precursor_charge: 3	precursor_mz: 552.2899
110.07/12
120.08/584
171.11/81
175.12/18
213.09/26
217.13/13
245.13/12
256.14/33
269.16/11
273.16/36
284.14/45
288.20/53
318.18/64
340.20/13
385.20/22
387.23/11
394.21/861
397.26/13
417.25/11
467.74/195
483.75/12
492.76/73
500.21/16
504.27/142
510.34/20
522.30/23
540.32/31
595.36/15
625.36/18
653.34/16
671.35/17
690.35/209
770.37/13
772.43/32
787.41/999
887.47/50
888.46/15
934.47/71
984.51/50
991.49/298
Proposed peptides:
- (+43.01)-APKISMPDFDLHLK - 50%
- APK(+43.01)ISMPDFDLHLK - 20%
Assigned peaks, assuming the first:
397.26	y_3+
510.34	y_4+
625.36	y_5+
772.43	y_6+
887.47	y_7+
984.51	y_8+
492.76	y_8++
340.20	b_3+
540.32	b_5+
671.35	b_6+
483.75	y_8-H2O++
522.30	b_5-H2O+
653.34	b_6-H2O+
110.07	imm H
120.08	imm F

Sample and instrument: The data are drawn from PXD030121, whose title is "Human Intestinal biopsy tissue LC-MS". The material is from Homo sapiens. Sample details: material: colon biopsy tissue; clinical group: severe ulcerative colitis; treatment: none (no infliximab history). Digest: trypsin. Fragmentation was carried out by HCD, with Orbitrap Exploris 480 as the instrument.